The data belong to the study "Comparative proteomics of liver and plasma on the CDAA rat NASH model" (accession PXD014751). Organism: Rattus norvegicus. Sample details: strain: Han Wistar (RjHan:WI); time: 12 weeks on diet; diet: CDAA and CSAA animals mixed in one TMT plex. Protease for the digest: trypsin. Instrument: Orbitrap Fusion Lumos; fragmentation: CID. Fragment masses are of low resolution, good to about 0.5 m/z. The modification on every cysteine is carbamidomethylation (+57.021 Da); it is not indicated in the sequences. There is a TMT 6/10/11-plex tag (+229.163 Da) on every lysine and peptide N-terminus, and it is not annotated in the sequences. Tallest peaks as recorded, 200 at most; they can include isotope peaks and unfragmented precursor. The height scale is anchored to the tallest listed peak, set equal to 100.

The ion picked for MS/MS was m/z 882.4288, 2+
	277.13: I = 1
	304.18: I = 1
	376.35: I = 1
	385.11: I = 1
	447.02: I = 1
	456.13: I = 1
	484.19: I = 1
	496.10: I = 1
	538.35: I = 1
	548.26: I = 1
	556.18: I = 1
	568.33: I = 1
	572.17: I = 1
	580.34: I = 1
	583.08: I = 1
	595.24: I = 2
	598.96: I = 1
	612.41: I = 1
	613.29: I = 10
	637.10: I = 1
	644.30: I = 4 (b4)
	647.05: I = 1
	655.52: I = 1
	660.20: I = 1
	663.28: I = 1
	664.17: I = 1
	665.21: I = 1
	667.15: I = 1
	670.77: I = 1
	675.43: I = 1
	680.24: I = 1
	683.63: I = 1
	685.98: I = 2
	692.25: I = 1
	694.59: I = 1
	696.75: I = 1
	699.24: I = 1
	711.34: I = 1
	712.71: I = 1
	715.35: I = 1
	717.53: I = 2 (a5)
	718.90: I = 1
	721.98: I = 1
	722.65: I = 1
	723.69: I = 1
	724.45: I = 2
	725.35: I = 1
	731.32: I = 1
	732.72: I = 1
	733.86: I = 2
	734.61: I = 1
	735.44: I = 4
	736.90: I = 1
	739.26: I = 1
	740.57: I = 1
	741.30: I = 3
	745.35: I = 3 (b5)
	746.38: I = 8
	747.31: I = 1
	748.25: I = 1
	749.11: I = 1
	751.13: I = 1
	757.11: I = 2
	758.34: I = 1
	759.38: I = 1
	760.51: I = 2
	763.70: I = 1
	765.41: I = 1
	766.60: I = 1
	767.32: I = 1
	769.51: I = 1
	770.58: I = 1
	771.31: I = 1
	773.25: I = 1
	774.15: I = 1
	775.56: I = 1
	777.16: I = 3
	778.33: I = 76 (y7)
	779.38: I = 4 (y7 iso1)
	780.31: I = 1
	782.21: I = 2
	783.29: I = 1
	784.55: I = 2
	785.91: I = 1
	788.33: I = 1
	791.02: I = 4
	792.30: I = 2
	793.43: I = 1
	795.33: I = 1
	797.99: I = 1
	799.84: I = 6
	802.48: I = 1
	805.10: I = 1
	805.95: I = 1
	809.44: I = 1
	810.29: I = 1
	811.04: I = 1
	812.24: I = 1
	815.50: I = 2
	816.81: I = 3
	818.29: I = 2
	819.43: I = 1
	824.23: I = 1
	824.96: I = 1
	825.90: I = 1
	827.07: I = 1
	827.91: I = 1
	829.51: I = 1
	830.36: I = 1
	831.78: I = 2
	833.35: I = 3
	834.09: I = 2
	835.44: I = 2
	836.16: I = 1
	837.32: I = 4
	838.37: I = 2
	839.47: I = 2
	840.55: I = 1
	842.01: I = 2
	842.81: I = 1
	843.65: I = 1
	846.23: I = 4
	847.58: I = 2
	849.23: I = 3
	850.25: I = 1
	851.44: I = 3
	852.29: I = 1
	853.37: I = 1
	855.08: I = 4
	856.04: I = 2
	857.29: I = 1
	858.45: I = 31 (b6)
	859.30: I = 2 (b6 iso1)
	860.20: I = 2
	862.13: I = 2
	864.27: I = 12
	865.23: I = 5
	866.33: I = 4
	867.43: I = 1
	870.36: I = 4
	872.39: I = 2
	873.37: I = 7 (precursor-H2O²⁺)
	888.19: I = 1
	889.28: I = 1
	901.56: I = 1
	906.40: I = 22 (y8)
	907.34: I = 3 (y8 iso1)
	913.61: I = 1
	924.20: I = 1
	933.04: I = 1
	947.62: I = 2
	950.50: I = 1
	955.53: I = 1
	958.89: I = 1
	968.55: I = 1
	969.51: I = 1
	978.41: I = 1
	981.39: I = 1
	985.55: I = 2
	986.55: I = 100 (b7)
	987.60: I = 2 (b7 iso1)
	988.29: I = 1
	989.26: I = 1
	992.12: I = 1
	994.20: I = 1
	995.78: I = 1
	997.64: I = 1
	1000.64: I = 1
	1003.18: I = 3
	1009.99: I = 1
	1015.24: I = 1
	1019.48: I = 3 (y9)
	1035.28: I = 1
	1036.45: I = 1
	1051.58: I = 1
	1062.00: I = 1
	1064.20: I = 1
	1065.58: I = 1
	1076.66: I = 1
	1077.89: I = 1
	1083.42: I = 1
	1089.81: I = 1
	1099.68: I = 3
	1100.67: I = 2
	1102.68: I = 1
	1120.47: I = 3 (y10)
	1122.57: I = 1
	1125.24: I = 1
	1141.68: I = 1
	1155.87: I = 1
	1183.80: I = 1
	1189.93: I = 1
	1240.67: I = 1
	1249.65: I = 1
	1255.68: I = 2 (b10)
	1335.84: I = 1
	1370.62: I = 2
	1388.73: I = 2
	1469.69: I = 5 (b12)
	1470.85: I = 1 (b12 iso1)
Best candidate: GDLETLQPGDDVEF 0.99
Explained intensity: 50%
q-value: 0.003
Peptide ends: one end was not made by the enzyme
Residues whose order the peaks leave open: G1-E4, P8-D10, D11-V12, E13-F14